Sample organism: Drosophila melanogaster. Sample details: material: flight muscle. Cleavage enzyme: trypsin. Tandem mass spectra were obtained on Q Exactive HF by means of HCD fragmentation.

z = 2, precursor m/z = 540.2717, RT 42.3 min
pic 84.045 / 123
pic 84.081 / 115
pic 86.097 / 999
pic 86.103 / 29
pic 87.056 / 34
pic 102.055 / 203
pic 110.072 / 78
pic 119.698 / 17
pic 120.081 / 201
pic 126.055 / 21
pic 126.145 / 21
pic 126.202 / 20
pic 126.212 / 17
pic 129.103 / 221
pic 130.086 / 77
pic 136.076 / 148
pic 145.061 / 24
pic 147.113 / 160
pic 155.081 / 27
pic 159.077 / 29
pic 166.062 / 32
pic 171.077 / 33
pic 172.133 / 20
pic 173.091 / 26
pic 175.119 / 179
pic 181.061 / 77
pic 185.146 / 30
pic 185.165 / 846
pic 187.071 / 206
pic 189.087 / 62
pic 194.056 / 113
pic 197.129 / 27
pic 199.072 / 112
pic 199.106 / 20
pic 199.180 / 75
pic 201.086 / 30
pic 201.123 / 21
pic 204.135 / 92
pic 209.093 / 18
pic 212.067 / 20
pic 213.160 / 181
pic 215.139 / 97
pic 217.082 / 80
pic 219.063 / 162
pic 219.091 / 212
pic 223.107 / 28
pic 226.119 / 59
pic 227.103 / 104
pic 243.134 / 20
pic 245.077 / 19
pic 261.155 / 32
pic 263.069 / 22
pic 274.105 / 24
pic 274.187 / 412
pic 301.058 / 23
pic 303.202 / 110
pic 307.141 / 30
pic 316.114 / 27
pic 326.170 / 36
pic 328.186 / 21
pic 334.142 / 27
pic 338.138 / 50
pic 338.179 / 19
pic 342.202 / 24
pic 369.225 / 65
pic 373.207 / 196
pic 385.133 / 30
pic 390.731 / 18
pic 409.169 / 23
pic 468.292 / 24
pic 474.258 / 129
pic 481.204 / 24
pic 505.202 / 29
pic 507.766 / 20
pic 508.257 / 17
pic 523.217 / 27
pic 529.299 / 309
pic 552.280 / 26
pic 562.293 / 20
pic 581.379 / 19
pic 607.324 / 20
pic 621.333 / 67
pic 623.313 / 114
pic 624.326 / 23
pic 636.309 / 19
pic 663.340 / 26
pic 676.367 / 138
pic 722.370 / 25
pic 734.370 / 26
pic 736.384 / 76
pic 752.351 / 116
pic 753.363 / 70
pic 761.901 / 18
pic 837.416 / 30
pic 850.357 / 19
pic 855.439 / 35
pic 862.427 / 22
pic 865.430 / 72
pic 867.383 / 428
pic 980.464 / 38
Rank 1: VIDEAYDVR
P(correct): 99%
Modifications: none
Formula: C47H74N12O17
Monoisotopic mass: 1078.5295 Da
Intensity explained: 46%
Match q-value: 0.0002
Measured neutral mass: 1078.529 Da
Annotated peaks: imm. E-18 84.045, imm. L/I 86.097, imm. E 102.055, imm. Y 136.076, int(EA-28) 173.091, y1 175.119, a2 185.165, int(EA) 201.086, b2 213.160, int(DE-28) 217.082, int(DE) 245.077, y2 274.187, int(DEA) 316.114, b3 328.186, y4 552.280, y5 623.313, y6 752.351, y7-17 850.357, y7 867.383, y8 980.464